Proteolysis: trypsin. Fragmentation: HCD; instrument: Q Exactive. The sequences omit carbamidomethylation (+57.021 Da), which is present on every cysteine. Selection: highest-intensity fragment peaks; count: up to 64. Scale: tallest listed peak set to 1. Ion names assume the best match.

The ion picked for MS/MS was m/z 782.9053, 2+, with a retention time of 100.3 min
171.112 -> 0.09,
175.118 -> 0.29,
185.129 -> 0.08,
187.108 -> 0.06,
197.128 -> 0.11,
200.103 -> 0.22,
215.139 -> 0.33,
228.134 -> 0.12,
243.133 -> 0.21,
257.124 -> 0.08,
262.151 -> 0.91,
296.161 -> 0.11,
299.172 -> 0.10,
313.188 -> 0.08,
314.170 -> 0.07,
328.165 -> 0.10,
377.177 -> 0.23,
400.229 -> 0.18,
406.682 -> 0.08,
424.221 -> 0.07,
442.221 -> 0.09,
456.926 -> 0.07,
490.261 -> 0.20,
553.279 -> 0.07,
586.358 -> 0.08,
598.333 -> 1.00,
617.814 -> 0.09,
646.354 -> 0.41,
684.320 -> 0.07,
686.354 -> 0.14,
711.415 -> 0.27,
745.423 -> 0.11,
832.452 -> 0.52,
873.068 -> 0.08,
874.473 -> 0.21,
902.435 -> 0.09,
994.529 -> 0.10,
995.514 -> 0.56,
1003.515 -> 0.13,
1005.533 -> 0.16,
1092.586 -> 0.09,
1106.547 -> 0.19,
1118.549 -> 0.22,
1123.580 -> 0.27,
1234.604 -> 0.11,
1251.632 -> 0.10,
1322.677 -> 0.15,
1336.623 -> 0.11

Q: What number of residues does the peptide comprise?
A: 14 residues in total.

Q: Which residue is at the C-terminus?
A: Arginine, i.e. R.

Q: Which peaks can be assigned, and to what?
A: 175.118 -> y1, 185.129 -> internal LA, 187.108 -> internal SV, 200.103 -> internal AQ, 215.139 -> a2, 243.133 -> b2, 257.124 -> internal QQ, 262.151 -> y2, 296.161 -> b3-18, 313.188 -> internal LAQ, 314.170 -> b3, 377.177 -> y3, 424.221 -> b4-18, 490.261 -> y4, 553.279 -> y10-18^2, 617.814 -> y11-17^2, 646.354 -> y6, 745.423 -> y7, 832.452 -> y8, 902.435 -> b8-17, 995.514 -> y9, 1106.547 -> y10-17, 1123.580 -> y10, 1234.604 -> y11-17, 1251.632 -> y11, 1322.677 -> y12

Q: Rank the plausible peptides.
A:
1. ELAQQYSVGVLN[Deamidated]SR 99%